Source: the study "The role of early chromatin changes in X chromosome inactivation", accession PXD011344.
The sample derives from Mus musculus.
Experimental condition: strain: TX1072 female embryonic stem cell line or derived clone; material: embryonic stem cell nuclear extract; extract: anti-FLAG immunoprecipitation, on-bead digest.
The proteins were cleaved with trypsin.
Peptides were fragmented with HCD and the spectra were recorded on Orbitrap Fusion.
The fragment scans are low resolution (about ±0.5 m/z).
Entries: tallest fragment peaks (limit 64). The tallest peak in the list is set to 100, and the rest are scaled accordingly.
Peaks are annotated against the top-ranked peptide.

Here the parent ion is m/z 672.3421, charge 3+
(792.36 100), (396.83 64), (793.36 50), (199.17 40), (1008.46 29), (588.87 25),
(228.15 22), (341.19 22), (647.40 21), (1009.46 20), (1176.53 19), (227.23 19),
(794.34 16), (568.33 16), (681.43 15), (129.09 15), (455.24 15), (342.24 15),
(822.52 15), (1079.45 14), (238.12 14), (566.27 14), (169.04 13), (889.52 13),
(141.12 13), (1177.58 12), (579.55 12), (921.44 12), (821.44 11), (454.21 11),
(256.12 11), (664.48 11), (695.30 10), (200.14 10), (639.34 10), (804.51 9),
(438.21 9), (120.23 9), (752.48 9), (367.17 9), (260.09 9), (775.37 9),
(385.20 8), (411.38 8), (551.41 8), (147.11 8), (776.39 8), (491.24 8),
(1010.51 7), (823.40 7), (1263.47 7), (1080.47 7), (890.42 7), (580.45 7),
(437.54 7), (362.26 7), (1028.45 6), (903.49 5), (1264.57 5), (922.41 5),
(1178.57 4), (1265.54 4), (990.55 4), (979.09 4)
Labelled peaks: 147.11 = y1; 566.27 = y5; 695.30 = y6; 792.36 = y7; 396.83 = y7^2; 921.44 = y8; 1008.46 = y9; 1079.45 = y10; 1176.53 = y11; 588.87 = y11^2; 1263.47 = y12; 227.23 = b2; 341.19 = b3; 454.21 = b4; 568.33 = b5; 681.43 = b6; 752.48 = b7; 129.09 = y1-H2O; 260.09 = y2-H2O; 775.37 = y7-NH3; 903.49 = y8-H2O; 551.41 = b5-NH3; 664.48 = b6-NH3; 821.44 = b8-H2O; 822.52 = b8-NH3; 199.17 = a2; 793.36 = y7 iso1; 823.40 = b8-NH3 iso1; 922.41 = y8 iso1; 1009.46 = y9 iso1; 1080.47 = y10 iso1; 1177.58 = y11 iso1; 1264.57 = y12 iso1
Best match: IINLNLASPASEPENSSMK
Assignment confidence: 99%
Modifications: none; Elemental formula: C85H143N23O31S; Bond coverage: 14 of 18; Measured neutral mass: 2014.004 Da; Order not shown by the fragments: N15-M18